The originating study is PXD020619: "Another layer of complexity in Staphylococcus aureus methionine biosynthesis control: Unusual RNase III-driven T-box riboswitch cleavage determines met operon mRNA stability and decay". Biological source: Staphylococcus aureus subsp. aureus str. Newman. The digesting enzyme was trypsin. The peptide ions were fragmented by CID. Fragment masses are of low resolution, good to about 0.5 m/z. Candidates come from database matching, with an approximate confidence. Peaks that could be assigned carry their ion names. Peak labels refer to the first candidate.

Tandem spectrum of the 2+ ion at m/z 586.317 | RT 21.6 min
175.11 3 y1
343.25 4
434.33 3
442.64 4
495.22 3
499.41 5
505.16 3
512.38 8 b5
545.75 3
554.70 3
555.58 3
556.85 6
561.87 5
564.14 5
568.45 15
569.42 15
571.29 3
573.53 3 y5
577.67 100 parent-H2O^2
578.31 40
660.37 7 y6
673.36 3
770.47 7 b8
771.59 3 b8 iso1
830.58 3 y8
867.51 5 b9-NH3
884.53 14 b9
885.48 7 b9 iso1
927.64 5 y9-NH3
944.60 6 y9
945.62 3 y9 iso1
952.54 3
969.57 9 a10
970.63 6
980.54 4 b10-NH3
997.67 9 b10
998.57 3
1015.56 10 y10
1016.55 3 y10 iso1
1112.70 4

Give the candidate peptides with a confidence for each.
{"RANGLSGNNIR": "99%"}

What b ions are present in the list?
b5, b8, b9 and b10.

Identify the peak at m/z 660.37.
The peak at m/z 660.37 comes from y6, that is, the last 6 residues (SGNNIR), charge 1+.

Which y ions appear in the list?
y1, y5, y6, y8, y9 and y10.